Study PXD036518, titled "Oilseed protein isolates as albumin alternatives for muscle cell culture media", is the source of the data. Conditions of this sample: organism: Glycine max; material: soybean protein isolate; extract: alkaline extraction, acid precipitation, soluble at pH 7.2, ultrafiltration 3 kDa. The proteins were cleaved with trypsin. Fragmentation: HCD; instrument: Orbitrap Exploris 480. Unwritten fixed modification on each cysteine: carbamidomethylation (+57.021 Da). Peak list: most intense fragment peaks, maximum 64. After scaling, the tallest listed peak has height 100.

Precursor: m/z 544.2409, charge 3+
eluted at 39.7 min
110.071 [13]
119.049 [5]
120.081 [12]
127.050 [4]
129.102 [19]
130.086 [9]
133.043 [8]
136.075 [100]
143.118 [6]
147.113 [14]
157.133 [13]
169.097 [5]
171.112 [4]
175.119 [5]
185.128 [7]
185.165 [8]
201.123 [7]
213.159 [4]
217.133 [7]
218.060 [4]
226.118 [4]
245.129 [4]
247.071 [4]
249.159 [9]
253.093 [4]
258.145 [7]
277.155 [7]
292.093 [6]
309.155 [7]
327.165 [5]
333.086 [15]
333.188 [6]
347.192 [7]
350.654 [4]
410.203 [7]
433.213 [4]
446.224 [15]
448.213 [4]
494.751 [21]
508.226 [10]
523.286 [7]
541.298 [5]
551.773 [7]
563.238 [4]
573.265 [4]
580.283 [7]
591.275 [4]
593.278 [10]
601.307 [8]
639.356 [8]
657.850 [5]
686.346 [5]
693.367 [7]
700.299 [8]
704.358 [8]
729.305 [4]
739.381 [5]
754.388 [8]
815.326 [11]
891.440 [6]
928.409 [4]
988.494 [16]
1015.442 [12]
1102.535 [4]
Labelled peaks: [(175.119, "y1 +R"), (333.188, "y3 +GT"), (448.213, "y4 +D"), (563.238, "y5 +D"), (700.299, "y6 +H"), (350.654, "y6^2"), (815.326, "y7 +D"), (928.409, "y8 +I"), (1015.442, "y9 +S"), (508.226, "y9^2"), (593.278, "y11^2 +GI"), (218.060, "b2 +CG"), (333.086, "b3 +D"), (133.043, "a1"), (258.145, "int GIS"), (110.071, "Imm-H")]
Putative peptide: CGDIGISIDHDDGTR
Match probability: 0.99
Modified residues: only the fixed ones | Calculated monoisotopic mass: 1629.7053 Da | Cleavages seen: 11 of 14 | Neutral mass: 1629.701 Da | Order not fixed by the main ion series: C1-G2, G5-I6, G13-T14